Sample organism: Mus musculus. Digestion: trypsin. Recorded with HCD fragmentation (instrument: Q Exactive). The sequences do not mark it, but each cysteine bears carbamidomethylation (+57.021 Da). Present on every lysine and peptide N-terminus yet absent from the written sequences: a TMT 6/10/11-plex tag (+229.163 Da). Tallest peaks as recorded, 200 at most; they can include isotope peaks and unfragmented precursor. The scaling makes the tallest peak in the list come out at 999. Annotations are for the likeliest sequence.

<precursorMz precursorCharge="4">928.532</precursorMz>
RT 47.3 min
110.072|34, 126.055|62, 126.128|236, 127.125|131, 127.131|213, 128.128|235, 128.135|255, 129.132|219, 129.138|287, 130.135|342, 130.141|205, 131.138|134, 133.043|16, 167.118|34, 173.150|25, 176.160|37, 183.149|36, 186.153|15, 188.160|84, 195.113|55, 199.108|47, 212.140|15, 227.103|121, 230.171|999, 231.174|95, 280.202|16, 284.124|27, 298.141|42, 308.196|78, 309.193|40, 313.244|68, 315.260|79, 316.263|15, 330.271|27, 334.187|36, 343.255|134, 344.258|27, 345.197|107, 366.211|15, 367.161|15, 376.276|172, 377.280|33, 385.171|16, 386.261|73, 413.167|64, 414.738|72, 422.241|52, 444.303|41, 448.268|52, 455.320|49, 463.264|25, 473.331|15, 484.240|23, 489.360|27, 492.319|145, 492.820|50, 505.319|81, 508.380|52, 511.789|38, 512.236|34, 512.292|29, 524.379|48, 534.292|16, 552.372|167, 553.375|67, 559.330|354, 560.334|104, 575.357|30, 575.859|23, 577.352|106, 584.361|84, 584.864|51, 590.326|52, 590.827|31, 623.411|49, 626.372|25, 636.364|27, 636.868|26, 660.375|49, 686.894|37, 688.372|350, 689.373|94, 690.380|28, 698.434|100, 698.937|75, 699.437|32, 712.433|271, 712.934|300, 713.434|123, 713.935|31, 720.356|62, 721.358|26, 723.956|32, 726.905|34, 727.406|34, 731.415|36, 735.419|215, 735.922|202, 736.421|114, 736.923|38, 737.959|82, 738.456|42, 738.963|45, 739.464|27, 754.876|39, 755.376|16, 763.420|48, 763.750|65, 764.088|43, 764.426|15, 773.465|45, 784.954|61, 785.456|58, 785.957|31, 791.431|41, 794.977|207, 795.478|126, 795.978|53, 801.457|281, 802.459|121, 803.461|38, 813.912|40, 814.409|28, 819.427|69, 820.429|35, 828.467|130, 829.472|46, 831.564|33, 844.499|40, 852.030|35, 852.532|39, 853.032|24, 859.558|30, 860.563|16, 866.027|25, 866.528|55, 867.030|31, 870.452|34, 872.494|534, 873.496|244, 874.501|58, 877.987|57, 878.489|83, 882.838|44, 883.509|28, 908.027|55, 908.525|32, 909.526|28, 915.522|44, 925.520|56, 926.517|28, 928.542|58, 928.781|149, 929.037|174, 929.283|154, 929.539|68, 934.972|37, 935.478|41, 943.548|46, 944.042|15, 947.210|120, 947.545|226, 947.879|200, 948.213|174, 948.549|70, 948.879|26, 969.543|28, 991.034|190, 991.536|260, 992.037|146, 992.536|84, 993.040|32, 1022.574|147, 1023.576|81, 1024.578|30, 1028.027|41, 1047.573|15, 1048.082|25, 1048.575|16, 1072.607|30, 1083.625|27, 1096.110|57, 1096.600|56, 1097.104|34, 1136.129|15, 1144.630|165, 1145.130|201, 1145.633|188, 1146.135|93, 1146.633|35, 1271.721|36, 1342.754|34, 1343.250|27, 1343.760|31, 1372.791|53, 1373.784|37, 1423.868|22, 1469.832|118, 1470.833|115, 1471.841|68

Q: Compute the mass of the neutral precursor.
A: Applying (m/z − 1.00728) × 4 yields 3710.099 Da.

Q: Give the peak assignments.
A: 126.13 reporter, 127.13 reporter, 127.13 reporter, 128.13 reporter, 128.14 reporter, 129.13 reporter, 129.14 reporter, 130.14 reporter, 130.14 reporter, 131.14 reporter, 167.12 int. PP-CO, 195.11 int. PP, 199.11 int. PE-CO, 227.10 int. PE, 230.17 whole tag, 231.17 whole tag M+1, 284.12 int. PEG, 308.20 int. PPL, 315.26 a1, 316.26 a1 M+1, 343.26 b1, 344.26 b1 M+1, 366.21 y4 2+, 376.28 y1, 377.28 y1 M+1, 413.17 int. PEGE, 414.74 y5 2+, 444.30 b2, 448.27 int. PPPR, 455.32 int. PK, 463.26 y6 2+, 505.32 y2, 511.79 y7 2+, 512.24 int. PEGEV, 512.29 y7 2+ M+1, 534.29 int. PPLPE, 552.37 int. PPK, 553.38 int. PPK M+1, 559.33 b3, 560.33 b3 M+1, 623.41 int. APPK, 660.38 a4, 686.89 y10 2+, 688.37 b4, 689.37 b4 M+1, 690.38 b4 M+2, 712.43 b9 2+, 712.93 b9 2+ M+1, 713.43 b9 2+ M+2, 713.94 b9 2+ M+3, 726.91 y11-NH3 2+, 727.41 y11-NH3 2+ M+1, 731.42 y4, 735.42 y11 2+, 735.92 y11 2+ M+1, 736.42 y11 2+ M+2, 736.92 y11 2+ M+3, 763.42 y19 3+, 763.75 y19 3+ M+1, 764.09 y19 3+ M+2, 764.43 y19 3+ M+3, 773.47 a5, 784.95 y12 2+, 785.46 y12 2+ M+1, 785.96 y12 2+ M+2, 801.46 b5, 802.46 b5 M+1, 803.46 b5 M+2, 828.47 y5, 829.47 y5 M+1, 844.50 a6, 859.56 int. PPKPPL, 860.56 int. PPKPPL M+1, 866.03 b12 2+, 872.49 b6, 873.50 b6 M+1, 874.50 b6 M+2, 877.99 y14 2+, 878.49 y14 2+ M+1, 925.52 y6, 926.52 y6 M+1, 947.21 y22 3+, 947.55 y22 3+ M+1, 947.88 y22 3+ M+2, 948.21 y22 3+ M+3, 969.54 b7, 991.03 y16 2+, 991.54 y16 2+ M+1, 992.04 y16 2+ M+2, 992.54 y16 2+ M+3, 1022.57 y7, 1023.58 y7 M+1, 1024.58 y7 M+2, 1047.57 y17 2+, 1048.08 y17 2+ M+1, 1048.58 y17 2+ M+2, 1096.11 y18 2+, 1144.63 y19 2+, 1145.13 y19 2+ M+1, 1145.63 y19 2+ M+2, 1146.14 y19 2+ M+3, 1372.79 y10, 1373.78 y10 M+1, 1423.87 b9, 1469.83 y11, 1470.83 y11 M+1, 1471.84 y11 M+2

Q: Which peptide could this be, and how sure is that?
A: LTDELAPPKPPLPEGEVPPPRPPPPEEK
P(correct): 99%
Other contenders: none

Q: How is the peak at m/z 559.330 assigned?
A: Peak m/z 559.330 -> b3: the first 3 residues (LTD), charge 1+.